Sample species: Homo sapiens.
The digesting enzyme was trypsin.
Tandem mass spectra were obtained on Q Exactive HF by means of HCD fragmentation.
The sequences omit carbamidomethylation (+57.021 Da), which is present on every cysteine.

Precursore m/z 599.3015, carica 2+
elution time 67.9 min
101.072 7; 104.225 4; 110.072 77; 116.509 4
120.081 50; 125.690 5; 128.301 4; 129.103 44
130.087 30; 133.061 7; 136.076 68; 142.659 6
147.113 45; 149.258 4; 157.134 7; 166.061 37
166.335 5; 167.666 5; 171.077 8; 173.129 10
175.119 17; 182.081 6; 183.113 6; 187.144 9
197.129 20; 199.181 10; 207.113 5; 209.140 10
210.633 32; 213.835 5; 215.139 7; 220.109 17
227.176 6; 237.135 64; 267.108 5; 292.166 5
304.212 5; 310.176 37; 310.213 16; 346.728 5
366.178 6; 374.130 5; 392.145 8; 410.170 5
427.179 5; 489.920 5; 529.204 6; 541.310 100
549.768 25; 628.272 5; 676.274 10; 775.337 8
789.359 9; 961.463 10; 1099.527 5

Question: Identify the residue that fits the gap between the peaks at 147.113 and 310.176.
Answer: Gap: 163.063 | Match: tyrosine (Y) | Residue mass: 163.063

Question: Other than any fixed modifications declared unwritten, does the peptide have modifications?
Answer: No.

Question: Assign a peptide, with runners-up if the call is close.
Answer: {"VHEDFFLYK": 0.99}

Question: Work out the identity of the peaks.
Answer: [(110.07, "H immonium"), (120.08, "F immonium"), (129.10, "y1-H2O"), (130.09, "y1-NH3"), (136.08, "Y immonium"), (147.11, "y1"), (209.14, "a2"), (237.14, "b2"), (267.11, "internal-HE"), (292.17, "y2-H2O"), (310.18, "y2"), (366.18, "b3"), (392.15, "internal-EDF"), (410.17, "internal-DFF"), (529.20, "internal-HEDF"), (549.77, "y8 2+"), (628.27, "b5"), (775.34, "b6"), (961.46, "y7")]

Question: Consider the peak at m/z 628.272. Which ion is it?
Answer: m/z 628.272 corresponds to b5, i.e. the first 5 residues (VHEDF), charge 1+.

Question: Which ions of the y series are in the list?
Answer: y1, y2, y7 and y8.

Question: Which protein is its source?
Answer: Tubulointerstitial nephritis antigen-like (TINAGL1, Q9GZM7), residues 369 to 377.

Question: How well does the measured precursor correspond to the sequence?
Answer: The m/z calculates to 599.3006, so the error is +1.5 ppm.